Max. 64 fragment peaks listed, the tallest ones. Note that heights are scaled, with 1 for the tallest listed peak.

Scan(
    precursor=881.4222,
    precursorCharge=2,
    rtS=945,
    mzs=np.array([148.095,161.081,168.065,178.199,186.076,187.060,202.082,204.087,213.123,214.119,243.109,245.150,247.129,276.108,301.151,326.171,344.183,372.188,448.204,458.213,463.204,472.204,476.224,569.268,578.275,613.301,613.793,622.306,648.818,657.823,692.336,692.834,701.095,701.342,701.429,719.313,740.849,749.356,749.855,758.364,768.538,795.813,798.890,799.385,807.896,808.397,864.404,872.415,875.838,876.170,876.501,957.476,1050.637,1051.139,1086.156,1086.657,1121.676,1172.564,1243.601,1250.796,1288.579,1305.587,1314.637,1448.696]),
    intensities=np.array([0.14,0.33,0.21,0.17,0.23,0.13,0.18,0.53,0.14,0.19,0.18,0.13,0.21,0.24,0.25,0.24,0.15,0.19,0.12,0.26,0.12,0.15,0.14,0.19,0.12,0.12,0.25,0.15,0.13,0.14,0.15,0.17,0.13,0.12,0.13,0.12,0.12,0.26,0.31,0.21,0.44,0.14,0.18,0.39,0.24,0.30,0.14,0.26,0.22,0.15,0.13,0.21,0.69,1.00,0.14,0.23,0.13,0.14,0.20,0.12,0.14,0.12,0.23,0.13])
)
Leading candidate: QNAGSTAKQAGSAAASNVE 0.98
Chemical formula: C69H116N24O30 | Theoretical neutral mass: 1760.8289 Da | Bond coverage: 9 of 18 | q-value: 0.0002 | From protein: Uncharacterized protein (LOC112272658, A0A2K1IX92) | Neutral mass: 1760.830 Da | Order not shown by the fragments: Q1-N2, G4-A10, G11-A13
Explained peaks: 799.385 = b18-NH3^2, 749.855 = b17-NH3^2, 808.397 = b18^2 isotope, 872.415 = parent-H2O^2, 749.356 = b17-H2O^2, 613.793 = b14-NH3^2, 301.151 = internal-SNV, 807.896 = b18^2, 1314.637 = b15, 247.129 = y2, 957.476 = b10, 1243.601 = b14, 214.119 = internal-AAA, 372.188 = internal-ASNV, 798.890 = b18-H2O^2, 243.109 = b2, 692.834 = b16-H2O^2 isotope, 692.336 = b16-H2O^2, 622.306 = b14^2, 1172.564 = b13, 657.823 = b15^2, 648.818 = b15-H2O^2, 1448.696 = y16, 448.204 = y4, 701.342 = b16^2, 613.301 = b14-H2O^2, 578.275 = b13-NH3^2

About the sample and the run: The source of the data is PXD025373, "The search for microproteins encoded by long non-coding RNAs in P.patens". Sample organism: Physcomitrium patens. Recorded for this sample: material: gametophore; extract: endogenous peptides. No protease was used to prepare these peptides. Instrument: Q Exactive HF; fragmentation: HCD.